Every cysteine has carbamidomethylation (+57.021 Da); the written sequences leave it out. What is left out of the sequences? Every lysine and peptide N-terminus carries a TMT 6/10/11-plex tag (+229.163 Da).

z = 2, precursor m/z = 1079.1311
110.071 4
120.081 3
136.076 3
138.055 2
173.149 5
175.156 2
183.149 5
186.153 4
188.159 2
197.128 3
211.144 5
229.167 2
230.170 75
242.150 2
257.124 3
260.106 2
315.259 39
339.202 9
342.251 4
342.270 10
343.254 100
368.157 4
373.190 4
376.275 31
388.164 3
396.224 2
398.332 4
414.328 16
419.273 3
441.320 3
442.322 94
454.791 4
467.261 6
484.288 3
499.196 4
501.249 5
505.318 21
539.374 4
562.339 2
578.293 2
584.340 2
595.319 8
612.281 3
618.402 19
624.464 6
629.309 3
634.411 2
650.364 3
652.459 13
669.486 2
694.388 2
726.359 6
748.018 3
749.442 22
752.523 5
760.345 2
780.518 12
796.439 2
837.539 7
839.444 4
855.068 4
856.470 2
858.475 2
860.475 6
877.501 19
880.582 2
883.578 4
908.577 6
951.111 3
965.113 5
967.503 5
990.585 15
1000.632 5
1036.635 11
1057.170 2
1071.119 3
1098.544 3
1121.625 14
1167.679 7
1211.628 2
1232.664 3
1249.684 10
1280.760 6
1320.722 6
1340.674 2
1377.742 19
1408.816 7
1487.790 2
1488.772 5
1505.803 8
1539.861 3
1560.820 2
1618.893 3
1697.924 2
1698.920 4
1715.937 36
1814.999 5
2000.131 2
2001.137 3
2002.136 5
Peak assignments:
376.28	y_1 +K
505.32	y_2 +E
618.40	y_3 +L
749.44	y_4 +M
877.50	y_5 +Q
990.59	y_6 +L
1121.63	y_7 +M
1249.68	y_8 +Q
1320.72	y_9 +A
1377.74	y_10 +G
1505.80	y_11 +Q
1618.89	y_12 +L
1715.94	y_13 +P
858.48	y_13(2+)
1815.00	y_14 +V
343.25	b_1 +I
442.32	b_2 +V
539.37	b_3 +P
652.46	b_4 +L
780.52	b_5 +Q
837.54	b_6 +G
908.58	b_7 +A
1036.64	b_8 +Q
1167.68	b_9 +M
1280.76	b_10 +L
1408.82	b_11 +Q
1539.86	b_12 +M
860.48	y_5-NH3
1232.66	y_8-NH3
1487.79	y_11-H2O
1488.77	y_11-NH3
1697.92	y_13-H2O
1698.92	y_13-NH3
315.26	a_1
414.33	a_2
624.46	a_4
752.52	a_5
880.58	a_7
183.15	PL-CO internal
197.13	VP internal
211.14	PL internal
242.15	LQ internal
257.12	QGA internal
260.11	QM internal
339.20	PLQ internal
373.19	QML internal
388.16	GAQM internal
396.22	PLQG internal
467.26	PLQGA internal
501.25	QMLQ internal
595.32	PLQGAQ internal
230.17	whole tag
Best candidate: IVPLQGAQMLQMLEK - near certain
Formula: C91[13C]8H171N21[15N]2O25S2
Taxon: Mus musculus
Precursor neutral mass: 2156.248 Da
Stretches of unproven order: none

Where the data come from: Biological source: Mus musculus. Conditions of this sample: strain: C57BL/6N; sex: male and female mixed in TMT set. The proteins underwent trypsin digestion. MS2 spectra: HCD, acquired on Orbitrap Exploris 240.